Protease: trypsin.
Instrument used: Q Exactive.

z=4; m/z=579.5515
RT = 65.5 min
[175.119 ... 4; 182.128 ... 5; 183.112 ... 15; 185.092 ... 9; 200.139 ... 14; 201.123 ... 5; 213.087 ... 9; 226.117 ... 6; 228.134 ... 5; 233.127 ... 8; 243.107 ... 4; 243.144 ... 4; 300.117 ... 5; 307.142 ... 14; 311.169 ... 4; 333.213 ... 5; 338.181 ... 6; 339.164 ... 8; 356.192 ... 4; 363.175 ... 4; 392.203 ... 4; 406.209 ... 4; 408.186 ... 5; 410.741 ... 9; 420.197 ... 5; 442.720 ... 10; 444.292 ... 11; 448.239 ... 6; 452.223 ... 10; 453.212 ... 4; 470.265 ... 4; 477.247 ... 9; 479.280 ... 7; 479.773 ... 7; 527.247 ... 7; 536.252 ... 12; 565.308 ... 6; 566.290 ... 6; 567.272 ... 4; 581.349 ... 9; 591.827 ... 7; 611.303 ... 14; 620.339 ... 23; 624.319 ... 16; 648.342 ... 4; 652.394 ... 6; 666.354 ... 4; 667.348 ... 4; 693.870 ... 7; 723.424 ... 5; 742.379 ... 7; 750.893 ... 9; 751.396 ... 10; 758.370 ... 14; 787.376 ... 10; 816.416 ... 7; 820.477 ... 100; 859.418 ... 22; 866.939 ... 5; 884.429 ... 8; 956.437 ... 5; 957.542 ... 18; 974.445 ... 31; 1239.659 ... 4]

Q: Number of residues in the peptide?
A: Its length is 21 residues.

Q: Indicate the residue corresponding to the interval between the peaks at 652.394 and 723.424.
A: The gap is 71.030, which matches alanine (A), residue mass 71.037.

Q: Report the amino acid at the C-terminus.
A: Arginine, i.e. R.

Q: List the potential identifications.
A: QVQNITMNFGPQHPAAHGVLR, 0.99

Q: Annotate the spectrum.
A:
mz,ion
175.119,y1+
200.139,a2+
226.117,int(PQ)
228.134,b2+
243.107,int(QN)
338.181,b3-H2O+
339.164,b3-NH3+
356.192,b3+
363.175,int(PQH)
410.741,y8++
420.197,int(GPQH)
444.292,y4+
452.223,b4-H2O+
453.212,b4-NH3+
565.308,b5-H2O+
566.290,b5-NH3+
581.349,y5+
591.827,y11++
620.339,y12++
652.394,y6+
666.354,b6-H2O+
667.348,b6-NH3+
693.870,y13++
723.424,y7+
742.379,y14-NH3++
750.893,y14++
751.396,y14++ isotope
816.416,y15++
820.477,y8+
859.418,b16-NH3++
866.939,y16++
956.437,b18-NH3++
957.542,y9+
1239.659,y12+

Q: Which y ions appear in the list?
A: y1, y4, y5, y6, y7, y8, y9, y11, y12, y13, y14, y15 and y16.

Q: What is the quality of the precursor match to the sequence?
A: The computed m/z is 579.5511; the error is therefore +0.7 ppm.